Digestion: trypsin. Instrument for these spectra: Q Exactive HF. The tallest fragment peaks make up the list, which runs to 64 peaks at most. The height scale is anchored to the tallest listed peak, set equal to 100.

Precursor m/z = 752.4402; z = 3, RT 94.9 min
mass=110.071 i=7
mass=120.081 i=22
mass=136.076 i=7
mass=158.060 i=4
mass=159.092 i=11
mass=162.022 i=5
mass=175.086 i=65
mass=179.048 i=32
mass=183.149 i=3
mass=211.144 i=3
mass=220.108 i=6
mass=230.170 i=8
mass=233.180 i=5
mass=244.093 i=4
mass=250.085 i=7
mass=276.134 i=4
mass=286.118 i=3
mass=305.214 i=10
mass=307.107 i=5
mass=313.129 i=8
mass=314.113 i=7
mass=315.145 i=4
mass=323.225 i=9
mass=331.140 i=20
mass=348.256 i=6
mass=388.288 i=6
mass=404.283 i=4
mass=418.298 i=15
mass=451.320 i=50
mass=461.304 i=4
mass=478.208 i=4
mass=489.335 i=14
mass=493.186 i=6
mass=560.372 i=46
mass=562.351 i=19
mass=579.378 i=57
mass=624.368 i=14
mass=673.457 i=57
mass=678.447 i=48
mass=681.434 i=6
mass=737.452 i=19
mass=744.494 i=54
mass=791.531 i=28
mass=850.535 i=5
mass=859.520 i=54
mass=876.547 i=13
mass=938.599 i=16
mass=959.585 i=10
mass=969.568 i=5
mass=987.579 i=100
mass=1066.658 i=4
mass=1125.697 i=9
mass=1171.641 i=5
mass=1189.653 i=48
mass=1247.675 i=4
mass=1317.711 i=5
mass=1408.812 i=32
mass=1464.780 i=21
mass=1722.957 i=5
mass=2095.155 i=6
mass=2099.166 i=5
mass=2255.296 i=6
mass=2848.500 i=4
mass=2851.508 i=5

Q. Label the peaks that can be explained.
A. 451.320: y1+ +K[TMTpro], 579.378: y2+ +Q, 678.447: y3+ +V, 791.531: y4+ +L, 938.599: y5+ +F, 1066.658: y6+ +Q, 418.298: b1+ +[TMTpro]-L, 489.335: b2+ +A, 560.372: b3+ +A, 673.457: b4+ +L, 744.494: b5+ +A, 859.520: b6+ +D, 987.579: b7+ +Q, 1189.653: b8+ +W[Oxidation], 1317.711: b9+ +Q, 1464.780: b10+ +F, 562.351: y2-NH3+, 969.568: b7-H2O+, 1171.641: b8-H2O+, 959.585: a7+, 2255.296: p+, 244.093: int. DQ, 276.134: int. QF, 331.140: int. QW[Oxidation], 478.208: int. W[Oxidation]QF, 120.081: F immonium, 159.092: W immonium, 305.214: intact tag

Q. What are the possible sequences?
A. [TMTpro]-LAALADQW[Oxidation]QFLVQK[TMTpro]
Certainty: 0.90

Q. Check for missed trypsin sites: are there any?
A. Missed sites: 0.

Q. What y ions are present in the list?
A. y1, y2, y3, y4, y5 and y6.

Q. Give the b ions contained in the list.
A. b1, b2, b3, b4, b5, b6, b7, b8, b9 and b10.